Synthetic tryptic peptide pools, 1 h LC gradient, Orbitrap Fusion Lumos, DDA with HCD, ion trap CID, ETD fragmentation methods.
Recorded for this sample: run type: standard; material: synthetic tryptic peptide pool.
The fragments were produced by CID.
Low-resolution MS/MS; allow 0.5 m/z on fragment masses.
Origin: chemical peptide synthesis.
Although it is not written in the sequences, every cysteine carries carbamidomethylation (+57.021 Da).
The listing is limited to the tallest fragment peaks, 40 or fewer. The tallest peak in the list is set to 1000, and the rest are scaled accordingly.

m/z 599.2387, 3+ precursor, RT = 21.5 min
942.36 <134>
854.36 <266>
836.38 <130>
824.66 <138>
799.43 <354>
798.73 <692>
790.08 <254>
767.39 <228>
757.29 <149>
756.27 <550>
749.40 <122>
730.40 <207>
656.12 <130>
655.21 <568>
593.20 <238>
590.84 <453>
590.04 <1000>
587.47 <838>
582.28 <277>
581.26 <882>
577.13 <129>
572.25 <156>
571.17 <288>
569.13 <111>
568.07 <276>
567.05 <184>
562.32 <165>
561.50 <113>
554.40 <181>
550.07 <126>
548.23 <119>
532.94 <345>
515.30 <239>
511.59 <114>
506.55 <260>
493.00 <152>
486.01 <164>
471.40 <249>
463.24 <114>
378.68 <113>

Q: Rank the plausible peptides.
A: AQHDDSLSWTSCDHH (confidence 0.99)

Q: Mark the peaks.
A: 378.68 y(6) 2+ | 515.30 y(8) 2+ | 532.94 y(13) 3+ | 562.32 b(10)-H2O 2+ | 568.07 y(4) | 569.13 y(4) M+1 | 571.17 b(10) 2+ | 593.20 p-H2O 3+ | 655.21 y(5) | 656.12 y(5) M+1 | 730.40 y(12) 2+ | 756.27 y(6) | 757.29 y(6) M+1 | 767.39 b(7) | 798.73 y(13) 2+ | 836.38 b(8)-H2O | 854.36 b(8) | 942.36 y(7)

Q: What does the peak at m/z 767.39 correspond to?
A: What appears at m/z 767.39 is b(7), namely the first 7 residues (AQHDDSL), charge 1+.